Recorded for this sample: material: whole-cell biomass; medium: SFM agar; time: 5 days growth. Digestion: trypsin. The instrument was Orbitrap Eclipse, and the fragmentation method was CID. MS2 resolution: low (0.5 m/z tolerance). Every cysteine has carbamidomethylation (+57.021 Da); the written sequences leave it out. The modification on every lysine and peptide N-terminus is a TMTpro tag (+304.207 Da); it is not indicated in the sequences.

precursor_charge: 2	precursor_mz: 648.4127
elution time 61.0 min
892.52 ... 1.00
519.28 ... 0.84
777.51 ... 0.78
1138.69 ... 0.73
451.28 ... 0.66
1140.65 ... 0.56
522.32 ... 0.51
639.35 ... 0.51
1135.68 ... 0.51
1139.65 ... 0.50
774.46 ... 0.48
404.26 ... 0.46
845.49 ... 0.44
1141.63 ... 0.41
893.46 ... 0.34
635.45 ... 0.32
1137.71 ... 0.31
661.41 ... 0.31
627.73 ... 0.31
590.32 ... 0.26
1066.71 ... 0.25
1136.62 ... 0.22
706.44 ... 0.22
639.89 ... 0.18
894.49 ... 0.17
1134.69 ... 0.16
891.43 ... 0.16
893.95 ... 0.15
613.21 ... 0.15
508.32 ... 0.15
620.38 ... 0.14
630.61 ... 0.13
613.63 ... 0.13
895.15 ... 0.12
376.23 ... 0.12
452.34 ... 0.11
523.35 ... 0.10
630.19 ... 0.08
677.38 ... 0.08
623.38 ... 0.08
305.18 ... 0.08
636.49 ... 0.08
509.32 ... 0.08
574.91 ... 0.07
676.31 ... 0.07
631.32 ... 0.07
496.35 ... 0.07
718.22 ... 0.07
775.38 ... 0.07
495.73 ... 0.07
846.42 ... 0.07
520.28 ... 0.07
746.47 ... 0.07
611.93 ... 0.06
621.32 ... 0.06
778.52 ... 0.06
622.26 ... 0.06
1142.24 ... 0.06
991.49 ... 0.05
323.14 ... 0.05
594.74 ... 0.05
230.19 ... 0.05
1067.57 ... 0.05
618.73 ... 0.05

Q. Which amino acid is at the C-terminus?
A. Lysine [K].

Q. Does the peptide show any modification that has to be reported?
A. No reportable modification.

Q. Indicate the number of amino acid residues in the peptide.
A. Residue count: 7.

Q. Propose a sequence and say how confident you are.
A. VDAALAK
Confidence: 99%

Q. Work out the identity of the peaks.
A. y1 (451.28), y2 (522.32), y3 (635.45), y4 (706.44), y5 (777.51), y6 (892.52), b1 (404.26), b2 (519.28), b3 (590.32), b4 (661.41), b5 (774.46), b6 (845.49), a1 (376.23), a5 (746.47), precursor-H2O^2 (639.35), y1 isotope (452.34), b2 isotope (520.28), y2 isotope (523.35), y3 isotope (636.49), b5 isotope (775.38), y5 isotope (778.52), b6 isotope (846.42), y6 isotope (893.46)

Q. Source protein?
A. Glutamate--tRNA ligase (gltX, A0A291QH24), residues 483 to 489.

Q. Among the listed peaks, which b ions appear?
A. b1, b2, b3, b4, b5 and b6.

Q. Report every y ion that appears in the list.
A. y1, y2, y3, y4, y5 and y6.